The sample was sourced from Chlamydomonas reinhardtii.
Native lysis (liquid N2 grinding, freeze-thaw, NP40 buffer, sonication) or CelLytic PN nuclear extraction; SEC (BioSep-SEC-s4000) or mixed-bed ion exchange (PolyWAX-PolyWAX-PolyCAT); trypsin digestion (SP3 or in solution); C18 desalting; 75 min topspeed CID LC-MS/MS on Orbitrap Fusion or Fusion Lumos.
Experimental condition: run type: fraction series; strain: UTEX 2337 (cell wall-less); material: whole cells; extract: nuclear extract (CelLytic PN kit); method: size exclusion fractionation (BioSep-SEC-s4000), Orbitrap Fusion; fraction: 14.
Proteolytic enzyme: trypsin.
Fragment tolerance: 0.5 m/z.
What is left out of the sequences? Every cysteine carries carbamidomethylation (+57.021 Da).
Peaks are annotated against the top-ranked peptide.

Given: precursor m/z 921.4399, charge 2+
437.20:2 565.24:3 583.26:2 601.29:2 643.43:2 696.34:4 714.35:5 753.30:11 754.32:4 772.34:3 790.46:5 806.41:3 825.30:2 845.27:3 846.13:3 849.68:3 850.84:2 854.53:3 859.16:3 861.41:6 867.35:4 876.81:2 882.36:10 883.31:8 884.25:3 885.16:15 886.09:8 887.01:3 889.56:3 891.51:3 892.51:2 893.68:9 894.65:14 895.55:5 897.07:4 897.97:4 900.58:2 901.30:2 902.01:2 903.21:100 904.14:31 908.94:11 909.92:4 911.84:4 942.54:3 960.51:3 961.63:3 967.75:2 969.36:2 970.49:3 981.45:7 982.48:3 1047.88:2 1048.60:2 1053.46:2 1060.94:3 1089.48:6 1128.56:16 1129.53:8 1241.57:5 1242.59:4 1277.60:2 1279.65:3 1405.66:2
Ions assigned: 437.20 (y3 +FDR), 565.24 (y4 +Q), 753.30 (y6 +GM), 882.36 (y7 +E), 981.45 (y8 +V), 1241.57 (y10 +IF), 601.29 (b6), 714.35 (b7 +I), 861.41 (b8 +F), 960.51 (b9 +V), 1089.48 (b10 +E), 1277.60 (b12 +GM), 1405.66 (b13 +Q), 583.26 (b6-H2O), 942.54 (b9-H2O), 1128.56 (y9 or b11-H2O), 754.32 (y6 isotope), 961.63 (b9 isotope), 982.48 (y8 isotope), 1242.59 (y10 isotope)
Proposed peptide: TAEDALIFVEGMQFDR (0.99)
Modifications: none
Calculated mass: 1840.8665 Da
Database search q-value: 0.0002
Taxon: Chlamydomonas reinhardtii
Observed mass: 1840.865 Da
Order taken from the database: T1-L6, G11-M12, F14-R16